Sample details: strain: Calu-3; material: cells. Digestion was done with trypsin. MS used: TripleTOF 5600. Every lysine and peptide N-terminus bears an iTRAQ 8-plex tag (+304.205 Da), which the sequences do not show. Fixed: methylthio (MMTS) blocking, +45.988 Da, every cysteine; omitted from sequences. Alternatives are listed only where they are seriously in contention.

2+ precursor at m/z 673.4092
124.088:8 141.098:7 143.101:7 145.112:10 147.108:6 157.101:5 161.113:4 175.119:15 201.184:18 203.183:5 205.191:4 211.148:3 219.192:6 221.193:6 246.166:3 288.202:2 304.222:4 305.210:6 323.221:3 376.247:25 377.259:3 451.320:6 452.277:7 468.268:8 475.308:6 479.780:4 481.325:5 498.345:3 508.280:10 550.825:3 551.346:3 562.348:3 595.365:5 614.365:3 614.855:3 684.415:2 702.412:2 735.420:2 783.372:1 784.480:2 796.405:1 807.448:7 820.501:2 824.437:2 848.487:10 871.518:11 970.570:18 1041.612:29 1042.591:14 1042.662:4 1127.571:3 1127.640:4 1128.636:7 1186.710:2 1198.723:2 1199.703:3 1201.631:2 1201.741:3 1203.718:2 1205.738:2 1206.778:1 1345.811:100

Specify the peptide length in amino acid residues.
Peptide length = 10 residues.

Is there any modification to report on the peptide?
No modifications to list.

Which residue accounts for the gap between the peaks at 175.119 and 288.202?
The spacing comes out at 113.083. That corresponds to leucine or isoleucine (L/I), residue mass 113.084.

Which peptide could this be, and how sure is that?
AVSTANPLLR 0.99

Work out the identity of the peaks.
1345.811 → precursor
376.247 → b(1)
970.570 → y(9)
175.119 → y(1)
848.487 → b(6)
595.365 → y(5)-NH3
562.348 → b(3)
498.345 → y(4)
784.480 → y(7)
288.202 → y(2)